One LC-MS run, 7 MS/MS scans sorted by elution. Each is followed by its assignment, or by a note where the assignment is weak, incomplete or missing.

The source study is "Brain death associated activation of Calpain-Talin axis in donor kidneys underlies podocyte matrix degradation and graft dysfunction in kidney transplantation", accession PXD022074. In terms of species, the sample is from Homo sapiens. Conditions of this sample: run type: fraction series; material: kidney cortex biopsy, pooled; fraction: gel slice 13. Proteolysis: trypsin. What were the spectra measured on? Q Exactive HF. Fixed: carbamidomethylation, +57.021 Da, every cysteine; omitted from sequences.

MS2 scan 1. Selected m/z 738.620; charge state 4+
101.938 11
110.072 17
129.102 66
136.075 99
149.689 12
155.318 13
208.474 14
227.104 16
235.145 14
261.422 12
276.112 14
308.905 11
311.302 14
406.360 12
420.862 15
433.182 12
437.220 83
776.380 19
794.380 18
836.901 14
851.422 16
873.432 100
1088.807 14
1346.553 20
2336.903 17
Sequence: YVLHCQGTEEEKILYLTPEQEKDK picked at isotope +1, 60%
Fragment ions: 110.072 [imm. H], 129.102 [y1-H2O], 136.075 [imm. Y], 227.104 [internal-PE], 235.145 [a2], 437.220 [y7 2+], 776.380 [y6], 794.380 [b13 2+], 873.432 [y7]

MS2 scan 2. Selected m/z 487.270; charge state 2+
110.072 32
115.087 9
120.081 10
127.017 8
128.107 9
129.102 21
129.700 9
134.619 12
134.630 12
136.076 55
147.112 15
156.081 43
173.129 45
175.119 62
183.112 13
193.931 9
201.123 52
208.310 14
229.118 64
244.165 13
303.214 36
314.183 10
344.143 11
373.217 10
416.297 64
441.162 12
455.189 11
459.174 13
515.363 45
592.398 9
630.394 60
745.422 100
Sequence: [Formyl]-SLDDVIKR, 45% or S[Formyl]LDDVIKR, 40%
Protein: Aldehyde dehydrogenase 1A1 (ALDH1A1, P00352)
Fragment ions, assuming the first: 175.119 [y1], 201.123 [a2], 229.118 [b2], 303.214 [y2], 344.143 [b3], 373.217 [y6 2+], 416.297 [y3], 441.162 [b4-H2O], 459.174 [b4], 515.363 [y4], 630.394 [y5], 745.422 [y6]

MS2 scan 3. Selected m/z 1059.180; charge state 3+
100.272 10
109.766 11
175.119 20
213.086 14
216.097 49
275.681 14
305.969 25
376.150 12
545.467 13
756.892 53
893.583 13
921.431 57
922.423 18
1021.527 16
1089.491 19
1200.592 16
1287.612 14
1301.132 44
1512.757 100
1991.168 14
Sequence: NTGTEAPDYLATVDVDPKSPQYCQVIHR picked at isotope +1, 90%
PTMs: only the fixed ones | Bond coverage: 7 of 27 | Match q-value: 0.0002 | Protein: Methanethiol oxidase (SELENBP1, Q13228)
Fragment ions: 175.119 [y1], 213.086 [internal-PD], 216.097 [b2], 376.150 [internal-PDY], 756.892 [y12 2+], 1021.527 [y17 2+], 1200.592 [y9], 1287.612 [y10], 1301.132 [y22 2+], 1512.757 [y12]

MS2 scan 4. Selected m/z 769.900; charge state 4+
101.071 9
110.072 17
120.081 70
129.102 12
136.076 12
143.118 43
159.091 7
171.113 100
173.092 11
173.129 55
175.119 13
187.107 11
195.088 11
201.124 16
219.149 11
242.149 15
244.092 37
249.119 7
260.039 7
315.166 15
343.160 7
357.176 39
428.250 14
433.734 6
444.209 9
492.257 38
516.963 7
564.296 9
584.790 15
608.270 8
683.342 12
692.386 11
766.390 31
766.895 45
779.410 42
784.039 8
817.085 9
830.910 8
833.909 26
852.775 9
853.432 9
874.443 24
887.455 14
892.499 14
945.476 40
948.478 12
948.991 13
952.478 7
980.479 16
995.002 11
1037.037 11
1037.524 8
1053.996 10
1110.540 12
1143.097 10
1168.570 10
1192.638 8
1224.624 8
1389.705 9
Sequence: LGADVTAVEFLGHVGGVGIDM[Oxidation]EISKNFQR picked at isotope +1, 90%
PTMs: oxidation on M21 | Bond coverage: 13 of 28 | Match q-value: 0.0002 | Protein: Dihydrolipoyl dehydrogenase, mitochondrial (DLD, P09622)
Fragment ions: 101.071 [imm. Q], 110.072 [imm. H], 120.081 [imm. F], 143.118 [a2], 171.113 [b2], 173.092 [internal-TA], 173.129 [internal-VT-CO], 175.119 [y1], 195.088 [internal-GH], 201.124 [internal-VT], 242.149 [b3], 244.092 [internal-GAD], 343.160 [internal-GADV], 357.176 [b4], 564.296 [y4], 584.790 [y9 2+], 692.386 [y5], 779.410 [y6], 833.909 [y15 2+], 874.443 [y16-H2O 2+], 892.499 [y7], 945.476 [y26 3+], 980.479 [y18 2+], 1037.037 [y19 2+], 1168.570 [y9], 1224.624 [y22 2+], 1389.705 [y12-CH4SO]

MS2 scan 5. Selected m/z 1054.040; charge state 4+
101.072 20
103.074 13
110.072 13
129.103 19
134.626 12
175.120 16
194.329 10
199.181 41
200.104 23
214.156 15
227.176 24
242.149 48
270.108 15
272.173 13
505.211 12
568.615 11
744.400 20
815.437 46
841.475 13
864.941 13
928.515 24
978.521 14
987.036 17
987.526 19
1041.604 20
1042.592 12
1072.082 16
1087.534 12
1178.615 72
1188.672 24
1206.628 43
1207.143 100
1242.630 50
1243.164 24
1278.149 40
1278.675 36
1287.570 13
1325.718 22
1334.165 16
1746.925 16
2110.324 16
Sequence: LIDEKLEDMEAQLQAAGPDGIQ[Deamidated]VSGYLHFLLASGQLSPR picked at isotope +2, 60% or LIDEKLEDMEAQLQAAGPDGIQVSGYLHFLLASGQLSPR picked at isotope +3, 15% or LIDEKLEDMEAQLQ[Deamidated]AAGPDGIQVSGYLHFLLASGQLSPR picked at isotope +2, 5% or LIDEKLEDMEAQ[Deamidated]LQAAGPDGIQVSGYLHFLLASGQLSPR picked at isotope +2, 5%
Protein: Sterol 26-hydroxylase, mitochondrial (CYP27A1, Q02318)
Fragment ions, assuming the first: 101.072 [imm. Q], 110.072 [imm. H], 175.120 [y1], 199.181 [a2], 200.104 [internal-AQ], 214.156 [internal-QL-CO], 227.176 [b2], 242.149 [internal-QL], 270.108 [internal-GPD], 272.173 [y2], 744.400 [y7], 815.437 [y8], 841.475 [b7], 864.941 [y16-NH3 2+], 928.515 [y9], 978.521 [y18-H2O 2+], 987.526 [y18 2+], 1041.604 [y10], 1087.534 [b9], 1178.615 [y22 2+], 1188.672 [y11], 1207.143 [y23 2+], 1242.630 [y24 2+], 1278.149 [y25 2+], 1325.718 [y12]

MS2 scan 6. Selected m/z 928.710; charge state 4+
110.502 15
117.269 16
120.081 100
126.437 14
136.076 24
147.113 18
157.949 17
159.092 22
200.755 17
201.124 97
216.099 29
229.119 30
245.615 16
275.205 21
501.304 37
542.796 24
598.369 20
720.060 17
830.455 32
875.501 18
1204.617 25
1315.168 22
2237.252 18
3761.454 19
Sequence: DLSQEFEAYIN[Deamidated]ASGEHGIVVFSLGSMVSEIPEKK, 35% or DLSQEFEAYINASGEHGIVVFSLGSMVSEIPEKK picked at isotope +1, 20%
Fragment ions, assuming the first: 120.081 [imm. F], 136.076 [imm. Y], 147.113 [y1], 201.124 [a2], 216.099 [internal-SQ], 229.119 [b2], 275.205 [y2], 501.304 [y4], 830.455 [y7], 1204.617 [y11], 1315.168 [y25 2+]

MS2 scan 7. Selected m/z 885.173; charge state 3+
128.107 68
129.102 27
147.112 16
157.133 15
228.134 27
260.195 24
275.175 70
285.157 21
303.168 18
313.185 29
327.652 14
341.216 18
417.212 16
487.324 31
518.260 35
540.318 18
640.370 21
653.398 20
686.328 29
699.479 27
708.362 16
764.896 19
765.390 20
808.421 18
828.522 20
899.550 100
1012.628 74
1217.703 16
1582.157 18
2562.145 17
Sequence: [Acetyl]-IFNTWLGDPSKNLLLAEVINIIK, 90%
PTMs: acetylation on the N-terminus | Bond coverage: 12 of 22 | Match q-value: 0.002 | Protein: 4-aminobutyrate aminotransferase, mitochondrial (ABAT, P80404)
Fragment ions: 128.107 [a1], 129.102 [y1-H2O], 147.112 [y1], 228.134 [internal-NL], 260.195 [y2], 275.175 [a2], 285.157 [b2-H2O], 303.168 [b2], 313.185 [internal-PSK], 341.216 [internal-NLL], 417.212 [b3], 487.324 [y4], 518.260 [b4], 653.398 [internal-PSKNLL], 686.328 [b5-H2O], 699.479 [y6], 708.362 [b12 2+], 764.896 [b13 2+], 828.522 [y7], 899.550 [y8], 1012.628 [y9]